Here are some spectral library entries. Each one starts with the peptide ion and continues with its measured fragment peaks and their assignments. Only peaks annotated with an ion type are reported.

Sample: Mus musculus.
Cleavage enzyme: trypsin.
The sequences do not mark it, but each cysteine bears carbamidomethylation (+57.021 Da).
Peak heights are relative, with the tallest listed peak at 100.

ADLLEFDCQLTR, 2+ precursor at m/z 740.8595
101.071 28 imm Q
120.081 100 imm F
175.119 70 y1
276.166 20 y2
300.155 80 b3
342.202 23 int DLL
677.339 49 y5
792.367 40 y6
921.424 26 y7-H2O
939.431 72 y7
1068.475 79 y8
1069.480 86 y8+i
Estimated confidence: 99%